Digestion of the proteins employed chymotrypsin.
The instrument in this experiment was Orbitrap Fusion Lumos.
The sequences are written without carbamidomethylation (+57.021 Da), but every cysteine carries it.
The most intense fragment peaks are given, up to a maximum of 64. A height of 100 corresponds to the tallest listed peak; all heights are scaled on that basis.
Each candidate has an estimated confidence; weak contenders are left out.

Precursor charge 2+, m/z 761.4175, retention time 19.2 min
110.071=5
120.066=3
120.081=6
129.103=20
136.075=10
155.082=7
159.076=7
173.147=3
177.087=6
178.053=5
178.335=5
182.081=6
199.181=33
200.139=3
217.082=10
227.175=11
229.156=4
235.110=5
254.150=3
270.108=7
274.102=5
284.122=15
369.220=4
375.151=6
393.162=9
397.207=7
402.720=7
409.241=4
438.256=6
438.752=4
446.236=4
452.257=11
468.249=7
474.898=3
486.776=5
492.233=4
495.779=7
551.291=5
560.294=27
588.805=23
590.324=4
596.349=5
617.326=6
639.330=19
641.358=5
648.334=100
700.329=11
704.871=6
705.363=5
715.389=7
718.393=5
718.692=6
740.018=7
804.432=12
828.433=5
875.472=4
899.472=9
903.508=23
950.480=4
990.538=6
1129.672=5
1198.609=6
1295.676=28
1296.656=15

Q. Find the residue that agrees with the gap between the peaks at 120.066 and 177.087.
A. Observed 57.021, residue mass 57.021, matched to glycine (G).

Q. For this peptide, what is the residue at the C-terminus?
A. T (threonine).

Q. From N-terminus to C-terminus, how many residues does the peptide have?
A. Residues: 15.

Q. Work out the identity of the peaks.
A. y1 at 120.07 | y2 at 177.09 | y4 at 393.16 | y5 at 492.23 | y7 at 700.33 | y8 at 828.43 | y9 at 899.47 | y12 at 1198.61 | y13 at 1295.68 | y13^2+ at 648.33 | y14^2+ at 704.87 | b2 at 227.18 | b11 at 1129.67 | y2-18 at 159.08 | y4-18 at 375.15 | y13-18^2+ at 639.33 | a2 at 199.18 | int PG at 155.08 | int AK at 200.14 | int SE at 217.08 | int SEG at 274.10 | int LPGE at 397.21 | int PGELA at 468.25 | imm. H at 110.07

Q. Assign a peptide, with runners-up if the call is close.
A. LLPGELAKHAVSEGT [firm, 99%]

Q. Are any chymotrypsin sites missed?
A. 2, on the C-terminal side of L1 and L6.